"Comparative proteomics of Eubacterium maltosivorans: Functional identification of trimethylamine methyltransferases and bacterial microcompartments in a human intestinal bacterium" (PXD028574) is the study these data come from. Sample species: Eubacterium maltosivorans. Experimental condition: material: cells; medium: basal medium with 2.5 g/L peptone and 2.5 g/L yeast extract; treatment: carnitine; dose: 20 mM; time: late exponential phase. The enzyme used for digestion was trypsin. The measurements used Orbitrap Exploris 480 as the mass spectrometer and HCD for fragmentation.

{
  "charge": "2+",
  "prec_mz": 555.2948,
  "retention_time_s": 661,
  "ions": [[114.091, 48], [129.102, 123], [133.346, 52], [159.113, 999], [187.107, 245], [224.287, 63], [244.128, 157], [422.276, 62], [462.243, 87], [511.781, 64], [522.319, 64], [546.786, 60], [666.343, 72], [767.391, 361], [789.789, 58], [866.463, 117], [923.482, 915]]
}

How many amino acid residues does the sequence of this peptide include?
The peptide is 10 residues long.

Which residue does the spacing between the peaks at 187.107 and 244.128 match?
Gap of 57.021 observed, consistent with residue mass 57.021 for glycine (G).

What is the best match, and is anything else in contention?
#1 SVGVTDEFKK | 0.99

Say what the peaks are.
{"a2": 159.113, "y8": 923.482, "y6": 767.391, "b2": 187.107, "b3": 244.128, "y1-18": 129.102, "y7": 866.463, "y8^2": 462.243, "y5": 666.343, "y9^2": 511.781, "y3": 422.276, "parent-17^2": 546.786}

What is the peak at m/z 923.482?
For m/z 923.482, the assignment is y8: the last 8 residues (GVTDEFKK), charge 1+.

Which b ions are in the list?
b2 and b3.